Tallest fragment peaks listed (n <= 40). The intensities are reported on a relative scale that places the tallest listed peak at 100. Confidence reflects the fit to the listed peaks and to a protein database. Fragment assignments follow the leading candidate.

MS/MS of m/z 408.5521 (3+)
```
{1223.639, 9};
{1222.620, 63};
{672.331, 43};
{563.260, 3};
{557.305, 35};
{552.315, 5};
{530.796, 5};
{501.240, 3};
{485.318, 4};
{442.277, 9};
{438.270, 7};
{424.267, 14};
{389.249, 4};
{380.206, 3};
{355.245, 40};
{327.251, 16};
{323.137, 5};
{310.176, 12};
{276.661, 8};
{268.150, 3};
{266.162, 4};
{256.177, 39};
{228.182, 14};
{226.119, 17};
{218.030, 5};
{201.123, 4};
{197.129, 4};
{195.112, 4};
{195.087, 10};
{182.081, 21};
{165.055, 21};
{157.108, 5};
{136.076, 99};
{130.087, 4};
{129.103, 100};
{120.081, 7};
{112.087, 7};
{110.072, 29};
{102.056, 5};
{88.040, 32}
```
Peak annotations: 182.08: y1, 310.18: y2, 438.27: y3, 552.32: y4, 276.66: y4²⁺, 256.18: b2, 355.25: b3, 442.28: b4, 557.31: b5, 672.33: b6, 268.15: y4-NH3²⁺, 120.08: b2-NH3²⁺, 424.27: b4-H2O, 228.18: a2, 327.25: a3, 1223.64: p, 88.04: immonium D, 112.09: immonium R-NH3, 136.08: immonium Y
Candidates:
#1 RVVSDDNKKY (almost certain, 99%)
Calculated mass: 1222.6306 Da | Intensity explained: 58% | Neutral mass: 1222.634 Da | Stretches of unproven order: R1-V2

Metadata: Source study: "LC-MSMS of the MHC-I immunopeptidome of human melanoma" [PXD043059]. The sample analysed here came from Homo sapiens. Sample details: extract: MHC class I immunoprecipitated peptides. No digest: the peptides were measured without adding a protease. The instrument in this experiment was orbitrap.